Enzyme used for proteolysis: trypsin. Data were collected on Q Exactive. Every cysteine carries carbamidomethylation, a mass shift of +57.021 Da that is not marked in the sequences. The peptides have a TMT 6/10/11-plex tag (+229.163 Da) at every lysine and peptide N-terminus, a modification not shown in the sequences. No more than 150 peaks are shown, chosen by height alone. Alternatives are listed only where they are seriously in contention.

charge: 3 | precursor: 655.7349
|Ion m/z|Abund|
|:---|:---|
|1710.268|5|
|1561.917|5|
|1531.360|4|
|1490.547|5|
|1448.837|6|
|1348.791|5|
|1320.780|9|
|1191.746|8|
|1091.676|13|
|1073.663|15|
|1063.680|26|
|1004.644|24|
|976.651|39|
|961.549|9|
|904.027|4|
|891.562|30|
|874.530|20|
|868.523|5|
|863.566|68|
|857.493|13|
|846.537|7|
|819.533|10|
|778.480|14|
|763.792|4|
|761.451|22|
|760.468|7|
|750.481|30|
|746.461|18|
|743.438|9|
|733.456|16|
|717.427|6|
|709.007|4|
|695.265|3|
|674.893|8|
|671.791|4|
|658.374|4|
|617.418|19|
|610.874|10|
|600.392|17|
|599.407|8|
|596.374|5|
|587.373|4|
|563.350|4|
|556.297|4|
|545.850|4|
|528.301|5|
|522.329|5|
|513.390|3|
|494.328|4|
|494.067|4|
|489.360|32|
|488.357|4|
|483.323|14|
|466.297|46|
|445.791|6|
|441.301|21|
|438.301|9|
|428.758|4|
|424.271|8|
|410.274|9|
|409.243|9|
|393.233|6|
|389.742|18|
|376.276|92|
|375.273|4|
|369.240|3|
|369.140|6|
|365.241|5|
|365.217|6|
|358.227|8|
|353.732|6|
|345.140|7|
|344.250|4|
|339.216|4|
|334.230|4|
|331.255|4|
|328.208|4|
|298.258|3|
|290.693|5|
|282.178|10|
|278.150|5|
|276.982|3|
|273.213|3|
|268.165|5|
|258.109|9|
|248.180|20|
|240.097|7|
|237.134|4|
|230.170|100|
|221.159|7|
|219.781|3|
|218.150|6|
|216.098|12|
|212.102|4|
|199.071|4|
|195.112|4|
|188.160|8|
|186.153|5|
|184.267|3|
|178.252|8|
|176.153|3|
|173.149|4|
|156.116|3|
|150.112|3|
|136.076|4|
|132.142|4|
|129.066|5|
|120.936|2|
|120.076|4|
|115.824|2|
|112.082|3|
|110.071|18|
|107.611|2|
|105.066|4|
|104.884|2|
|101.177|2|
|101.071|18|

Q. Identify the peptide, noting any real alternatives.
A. PRPPTLLSQEQIK (prob. 99%)

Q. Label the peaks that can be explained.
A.
* 230.170 = cleaved tag
* 376.276 = y1+
* 863.566 = a6+
* 466.297 = b2-NH3+
* 976.651 = a7+
* 489.360 = y2+
* 750.481 = a5+
* 891.562 = b6+
* 1063.680 = a8+
* 1004.644 = b7+
* 761.451 = b5-NH3+
* 617.418 = y3+
* 746.461 = y4+
* 389.742 = b5++
* 101.071 = immonium Q
* 600.392 = y3-NH3+
* 1073.663 = b8-H2O+
* 483.323 = b2+
* 778.480 = b5+
* 857.493 = y5-NH3+
* 1091.676 = b8+
* 282.178 = b3-NH3++
* 409.243 = internal PPTL
* 961.549 = y6+
* 674.893 = b10++
* 599.407 = y3-H2O+
* 760.468 = b5-H2O+
* 345.140 = internal SQE
* 365.217 = y4-NH3++
* 522.329 = internal PPTLL
* 290.693 = b3++
* 339.216 = b4++
* 563.350 = b3-NH3+
* 428.758 = y5-H2O++

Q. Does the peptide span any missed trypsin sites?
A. No site was missed.

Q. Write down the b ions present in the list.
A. b2, b3, b4, b5, b6, b7, b8 and b10.